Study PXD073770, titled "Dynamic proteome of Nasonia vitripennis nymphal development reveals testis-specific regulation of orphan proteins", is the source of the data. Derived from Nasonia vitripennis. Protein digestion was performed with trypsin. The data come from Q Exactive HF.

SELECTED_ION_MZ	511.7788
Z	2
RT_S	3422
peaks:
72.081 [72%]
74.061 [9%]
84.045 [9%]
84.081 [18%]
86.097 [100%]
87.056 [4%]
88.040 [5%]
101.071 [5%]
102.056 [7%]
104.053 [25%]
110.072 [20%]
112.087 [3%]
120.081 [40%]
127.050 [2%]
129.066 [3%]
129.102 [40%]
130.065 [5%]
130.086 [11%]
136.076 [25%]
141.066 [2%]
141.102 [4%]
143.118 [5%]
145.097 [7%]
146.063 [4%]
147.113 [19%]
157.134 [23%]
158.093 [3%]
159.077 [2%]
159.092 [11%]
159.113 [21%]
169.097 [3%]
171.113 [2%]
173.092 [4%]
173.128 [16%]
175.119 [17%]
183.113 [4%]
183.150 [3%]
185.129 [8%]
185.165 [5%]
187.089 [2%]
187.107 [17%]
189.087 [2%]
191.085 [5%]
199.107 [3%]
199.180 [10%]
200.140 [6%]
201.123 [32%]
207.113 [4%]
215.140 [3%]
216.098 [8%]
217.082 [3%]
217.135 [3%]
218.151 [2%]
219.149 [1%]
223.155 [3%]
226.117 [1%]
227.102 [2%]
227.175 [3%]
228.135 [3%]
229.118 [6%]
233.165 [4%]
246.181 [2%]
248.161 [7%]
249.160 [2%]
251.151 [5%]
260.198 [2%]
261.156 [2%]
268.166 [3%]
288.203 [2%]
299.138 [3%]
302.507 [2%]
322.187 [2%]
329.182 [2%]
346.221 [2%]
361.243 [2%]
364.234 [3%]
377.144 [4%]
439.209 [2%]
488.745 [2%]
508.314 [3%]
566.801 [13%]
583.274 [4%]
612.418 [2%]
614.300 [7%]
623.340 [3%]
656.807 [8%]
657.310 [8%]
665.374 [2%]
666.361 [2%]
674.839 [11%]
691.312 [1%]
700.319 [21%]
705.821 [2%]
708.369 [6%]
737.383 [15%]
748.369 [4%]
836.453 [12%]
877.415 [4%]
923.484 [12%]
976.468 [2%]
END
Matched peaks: y1 = 147.113 | y2 = 248.161 | y3 = 361.243 | y4 = 508.314 | y5 = 623.340 | y6 = 737.383 | y7 = 836.453 | y8 = 923.484 | b2 = 187.107 | y1-H2O = 129.102 | y1-NH3 = 130.086 | b2-H2O = 169.097 | b3-H2O = 268.166 | a2 = 159.113 | NDF internal = 377.144 | imm(V) = 72.081 | imm(T) = 74.061 | imm(K-NH3) = 84.081 | imm(L/I) = 86.097 | imm(N) = 87.056 | imm(D) = 88.040 | imm(F) = 120.081
Potential peptides: {"VSVNDFITK": "99%"}
Theoretical neutral mass: 1021.5444 Da | Explained intensity: 48% | Bond coverage: 8 of 8 | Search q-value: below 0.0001 | Protein match: Dihydrolipoamide acetyltransferase component of pyruvate dehydrogenase complex (A0A7M7IP70) | Protein positions: 424-432 | Protein's organism: Nasonia vitripennis | Neutral mass: 1021.543 Da | Order not fixed by the main ion series: none